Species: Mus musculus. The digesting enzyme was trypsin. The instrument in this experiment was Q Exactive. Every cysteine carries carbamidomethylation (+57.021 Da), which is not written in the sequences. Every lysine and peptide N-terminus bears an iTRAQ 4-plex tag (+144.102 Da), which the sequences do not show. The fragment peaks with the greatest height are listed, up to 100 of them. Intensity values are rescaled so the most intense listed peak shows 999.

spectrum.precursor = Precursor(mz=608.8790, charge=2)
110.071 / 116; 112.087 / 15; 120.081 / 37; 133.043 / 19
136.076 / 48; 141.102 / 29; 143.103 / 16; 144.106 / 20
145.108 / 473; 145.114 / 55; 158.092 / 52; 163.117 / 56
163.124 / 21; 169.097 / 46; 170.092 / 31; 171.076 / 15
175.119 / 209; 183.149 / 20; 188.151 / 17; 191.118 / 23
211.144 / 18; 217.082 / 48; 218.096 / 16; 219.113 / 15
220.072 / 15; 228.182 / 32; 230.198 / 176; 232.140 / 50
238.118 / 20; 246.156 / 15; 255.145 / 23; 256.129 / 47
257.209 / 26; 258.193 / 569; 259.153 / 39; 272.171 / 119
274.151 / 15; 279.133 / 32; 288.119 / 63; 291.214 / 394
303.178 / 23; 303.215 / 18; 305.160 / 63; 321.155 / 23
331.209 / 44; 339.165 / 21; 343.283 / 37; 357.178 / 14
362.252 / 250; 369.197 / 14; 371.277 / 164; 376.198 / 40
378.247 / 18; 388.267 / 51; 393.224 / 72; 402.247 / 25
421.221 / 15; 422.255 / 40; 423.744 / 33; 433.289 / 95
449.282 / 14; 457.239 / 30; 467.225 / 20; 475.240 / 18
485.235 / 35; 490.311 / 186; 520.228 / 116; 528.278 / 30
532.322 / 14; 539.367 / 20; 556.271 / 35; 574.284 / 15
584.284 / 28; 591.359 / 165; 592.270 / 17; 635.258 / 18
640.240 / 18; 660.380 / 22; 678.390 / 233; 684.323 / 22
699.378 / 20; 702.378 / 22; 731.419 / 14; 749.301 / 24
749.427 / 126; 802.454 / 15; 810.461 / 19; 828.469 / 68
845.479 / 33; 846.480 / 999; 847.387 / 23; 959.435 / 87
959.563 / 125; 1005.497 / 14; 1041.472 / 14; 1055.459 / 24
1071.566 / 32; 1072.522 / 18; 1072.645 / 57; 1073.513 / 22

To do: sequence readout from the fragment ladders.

Precursor m/z = 608.8790, charge = 2+, neutral mass = 1215.743 Da.

y series read C-terminus first; origin at water plus a proton (19.018):
y1 291.214: +272.196 = K(+144.10)
y2 362.252: +71.038 = A
y3 433.289: +71.037 = A
y4 490.311: +57.022 = G
y5 591.359: +101.048 = T
y6 678.390: +87.031 = S
y7 749.427: +71.037 = A
y8 846.480: +97.053 = P
y9 959.563: +113.083 = L/I
From the end of the y ladder to the whole peptide (MH+): 257.19 = L/I with the terminal +144.10

b ladder as read from the N-terminus, with a proton (1.007) as the base:
b1 258.193: +257.186 = L/I with the terminal +144.10
b2 371.277: +113.084 = L/I
b4 539.367: +168.090 = a gap, perhaps A + P

Answer: the peptide is IIPASTGAAK, with calculated mass 1215.743 Da. The masses do not tell L from I, so that choice is not read from the ladders.

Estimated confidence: 0.99
Annotation:
y1 291.214
y2 362.252
y3 433.289
y4 490.311
y5 591.359
y6 678.390
y7 749.427
y8 846.480
y8++ 423.744
y9 959.563
b1 258.193
b2 371.277
b4 539.367
y6-H2O 660.380
y7-H2O 731.419
y8-H2O 828.469
a1 230.198
a2 343.283
internal PA-CO 141.102
internal PA 169.097
internal IP-CO 183.149
internal IP 211.144
internal PAS-H2O 238.118
internal PAS 256.129
internal PAST 357.178
internal PASTGA 485.235
tag ion 145.108